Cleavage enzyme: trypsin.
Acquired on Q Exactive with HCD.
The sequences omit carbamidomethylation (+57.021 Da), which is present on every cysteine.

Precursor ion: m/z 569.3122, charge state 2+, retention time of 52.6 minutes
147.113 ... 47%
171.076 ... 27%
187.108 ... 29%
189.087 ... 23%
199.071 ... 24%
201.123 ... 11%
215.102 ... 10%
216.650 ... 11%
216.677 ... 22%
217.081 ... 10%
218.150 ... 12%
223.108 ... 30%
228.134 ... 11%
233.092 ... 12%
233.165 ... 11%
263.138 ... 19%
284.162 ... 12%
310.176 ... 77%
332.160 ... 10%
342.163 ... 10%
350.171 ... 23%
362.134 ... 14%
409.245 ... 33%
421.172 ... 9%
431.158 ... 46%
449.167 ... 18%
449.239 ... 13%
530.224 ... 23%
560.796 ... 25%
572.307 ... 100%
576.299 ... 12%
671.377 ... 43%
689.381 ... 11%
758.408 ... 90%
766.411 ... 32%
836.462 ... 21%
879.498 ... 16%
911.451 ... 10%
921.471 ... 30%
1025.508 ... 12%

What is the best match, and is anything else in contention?
#1 STIFISPTSGK	0.99

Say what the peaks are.
  147.113 y1
  576.299 y6
  689.381 y7
  189.087 b2
  449.239 b4
  187.108 y2-NH3
  671.377 y7-H2O
  171.076 b2-H2O
  284.162 b3-H2O
  560.796 parent-NH3^2
Looks chimeric with: ESYSVYVYK/2 at m/z 569.28, with b2 217.081, y2 310.176, y3 409.245, y4 572.307, y6 758.408, y7 921.471